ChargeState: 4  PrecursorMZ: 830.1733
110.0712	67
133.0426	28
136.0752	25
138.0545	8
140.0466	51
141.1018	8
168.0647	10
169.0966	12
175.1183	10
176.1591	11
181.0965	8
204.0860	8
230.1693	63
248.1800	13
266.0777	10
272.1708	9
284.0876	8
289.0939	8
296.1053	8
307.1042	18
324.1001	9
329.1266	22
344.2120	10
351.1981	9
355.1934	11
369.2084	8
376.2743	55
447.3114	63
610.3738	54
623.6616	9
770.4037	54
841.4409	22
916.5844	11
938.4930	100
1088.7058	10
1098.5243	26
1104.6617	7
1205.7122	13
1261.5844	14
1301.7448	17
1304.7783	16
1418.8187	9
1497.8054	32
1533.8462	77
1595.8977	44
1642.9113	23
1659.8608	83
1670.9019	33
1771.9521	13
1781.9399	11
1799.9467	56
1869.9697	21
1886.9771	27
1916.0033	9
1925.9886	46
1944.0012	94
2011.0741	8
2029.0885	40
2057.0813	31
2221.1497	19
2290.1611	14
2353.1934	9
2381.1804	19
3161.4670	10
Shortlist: {"[TMT6plex]-SK[TMT6plex]LESTTVNDHESGIYC[Carbamidomethyl]PAC[Carbamidomethyl]YAK[TMT6plex]": "almost certain, 99%"}
Mods: a TMT 6/10/11-plex tag on the N-terminus, a TMT 6/10/11-plex tag on K2, carbamidomethylation on C17, carbamidomethylation on C20 and a TMT 6/10/11-plex tag on K23
Calculated monoisotopic mass: 3316.6676 Da
Mass error: -1.1 ppm
Explained intensity: 69%
Bond coverage: 18 of 22
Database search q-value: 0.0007
Precursor neutral mass: 3316.664 Da
Stretches of unproven order: S1-E4, S5-T6
Fragment assignments: y1 at 376.2743, y2 at 447.3114, y3 at 610.3738, y4 at 770.4037, y5 at 841.4409, y6 at 938.4930, y7 at 1098.5243, y8 at 1261.5844, b4 at 916.5844, b6 at 1104.6617, b7 at 1205.7122, b8 at 1304.7783, b9 at 1418.8187, b10 at 1533.8462, b11 at 1670.9019, b12 at 1799.9467, b13 at 1886.9771, b14 at 1944.0012, b15 at 2057.0813, b12-H2O at 1781.9399, b14-H2O at 1925.9886, a11 at 1642.9113, a12 at 1771.9521, a14 at 1916.0033, a15 at 2029.0885, int. PA-CO at 141.1018, int. PA at 169.0966, int. YC[Carbamidomethyl]-CO at 296.1053, int. YC[Carbamidomethyl] at 324.1001, int. C[Carbamidomethyl]PA at 329.1266, imm. H at 110.0712, imm. C(cam) at 133.0426, imm. Y at 136.0752, intact tag at 230.1693

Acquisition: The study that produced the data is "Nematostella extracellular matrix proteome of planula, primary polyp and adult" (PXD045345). organism=Nematostella vectensis. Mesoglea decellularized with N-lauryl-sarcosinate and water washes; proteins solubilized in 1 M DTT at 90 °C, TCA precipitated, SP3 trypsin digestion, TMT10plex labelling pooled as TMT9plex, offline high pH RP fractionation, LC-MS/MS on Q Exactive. Sample conditions: material: decellularized mesoglea (extracellular matrix). Protein digestion was performed with trypsin. Spectrometer: Q Exactive.